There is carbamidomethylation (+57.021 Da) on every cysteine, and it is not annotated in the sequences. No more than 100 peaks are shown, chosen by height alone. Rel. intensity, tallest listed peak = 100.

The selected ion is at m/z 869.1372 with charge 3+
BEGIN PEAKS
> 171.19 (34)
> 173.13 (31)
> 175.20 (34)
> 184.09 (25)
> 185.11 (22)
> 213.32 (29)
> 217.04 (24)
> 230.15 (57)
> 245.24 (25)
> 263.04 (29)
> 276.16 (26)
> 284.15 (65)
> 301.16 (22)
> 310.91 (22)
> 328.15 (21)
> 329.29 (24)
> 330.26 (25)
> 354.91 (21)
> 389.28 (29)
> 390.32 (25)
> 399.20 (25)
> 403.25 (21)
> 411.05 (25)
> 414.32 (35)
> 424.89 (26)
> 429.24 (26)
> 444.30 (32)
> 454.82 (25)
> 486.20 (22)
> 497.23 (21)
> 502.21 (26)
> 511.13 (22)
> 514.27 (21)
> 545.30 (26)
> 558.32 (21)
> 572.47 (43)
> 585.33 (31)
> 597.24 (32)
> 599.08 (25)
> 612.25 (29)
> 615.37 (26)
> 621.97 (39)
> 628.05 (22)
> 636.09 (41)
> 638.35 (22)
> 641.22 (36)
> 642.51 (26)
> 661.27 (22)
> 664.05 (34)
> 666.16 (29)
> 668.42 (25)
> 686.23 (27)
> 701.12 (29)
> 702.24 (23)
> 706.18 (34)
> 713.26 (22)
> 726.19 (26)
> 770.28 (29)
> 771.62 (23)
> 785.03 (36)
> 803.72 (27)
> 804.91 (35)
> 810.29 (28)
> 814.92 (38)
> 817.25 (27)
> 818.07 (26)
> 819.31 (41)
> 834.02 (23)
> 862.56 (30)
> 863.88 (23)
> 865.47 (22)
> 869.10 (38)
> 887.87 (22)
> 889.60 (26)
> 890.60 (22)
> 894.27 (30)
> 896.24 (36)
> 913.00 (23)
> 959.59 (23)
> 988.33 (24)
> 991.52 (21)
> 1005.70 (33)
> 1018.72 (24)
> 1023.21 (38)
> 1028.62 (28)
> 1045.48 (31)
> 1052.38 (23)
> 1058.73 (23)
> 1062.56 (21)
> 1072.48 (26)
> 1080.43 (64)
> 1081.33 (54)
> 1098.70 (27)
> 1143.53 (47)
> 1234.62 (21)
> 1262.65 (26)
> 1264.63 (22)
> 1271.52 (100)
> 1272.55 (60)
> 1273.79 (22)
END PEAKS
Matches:
1. IVDICTLTGAVVVALGEDYAGVITR | almost certain
Modified residues: only the fixed ones
Share of listed intensity explained: 18%
Bonds covered: 14 of 24
Protein: Probable cytosol aminopeptidase (pepA, D6GTC0)
Location: 358-382
Taxon: Filifactor alocis
Measured neutral mass: 2604.390 Da
Matched peaks: 175.20 [y1], 276.16 [y2], 328.15 [b3], 389.28 [y3], 545.30 [y5], 597.24 [y11++], 621.97 [b12++], 817.25 [y16++], 894.27 [y8], 896.24 [y18++], 1023.21 [y9], 1080.43 [y10], 1081.33 [y10 M+1], 1143.53 [b11], 1264.63 [y12]

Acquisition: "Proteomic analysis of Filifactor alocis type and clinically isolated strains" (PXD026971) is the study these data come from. The sample was obtained from Filifactor alocis. The protein sample was treated with trypsin for digestion. Fragmentation: HCD; instrument: Orbitrap Fusion. The fragment scans are low resolution (about ±0.5 m/z).